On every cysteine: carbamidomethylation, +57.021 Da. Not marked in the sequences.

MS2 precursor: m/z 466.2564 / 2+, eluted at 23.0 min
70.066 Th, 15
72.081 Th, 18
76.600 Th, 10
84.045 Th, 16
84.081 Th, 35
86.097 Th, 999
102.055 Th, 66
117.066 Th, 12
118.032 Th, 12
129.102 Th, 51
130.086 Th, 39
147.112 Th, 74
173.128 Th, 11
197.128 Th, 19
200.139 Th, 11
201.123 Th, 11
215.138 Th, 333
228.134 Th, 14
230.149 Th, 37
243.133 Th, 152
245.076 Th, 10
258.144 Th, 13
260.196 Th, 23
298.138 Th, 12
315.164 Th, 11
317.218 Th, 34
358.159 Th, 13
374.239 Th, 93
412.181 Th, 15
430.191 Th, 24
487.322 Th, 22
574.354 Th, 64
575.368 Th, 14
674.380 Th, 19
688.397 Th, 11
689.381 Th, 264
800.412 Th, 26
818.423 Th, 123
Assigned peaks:
147.112: y1 +K
260.196: y2 +I
317.218: y3 +G
374.239: y4 +G
487.322: y5 +L
574.354: y6 +S
689.381: y7 +N[+0.9840]
818.423: y8 +E
243.133: b2 +LE
358.159: b3 +N[+0.9840]
129.102: y1-18
130.086: y1-17
800.412: y8-18
215.138: a2
173.128: int. SL-28
201.123: int. SL
228.134: int. LGG
245.076: int. EN[+0.9840]
258.144: int. SLG
315.164: int. SLGG
84.045: immonium E-18
84.081: immonium K-17
86.097: immonium L/I
102.055: immonium E
Peptide call: LEN[+0.9840]SLGGIK [0.99]
Molecular formula: C40H70N10O15
Calculated monoisotopic mass: 930.5022 Da
Share of listed intensity explained: 92%
Cleavages seen: 8 of 8
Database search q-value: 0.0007
Order taken from the database: none

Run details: Sample details: method: data-dependent acquisition. Proteolysis: trypsin. Acquired with HCD fragmentation.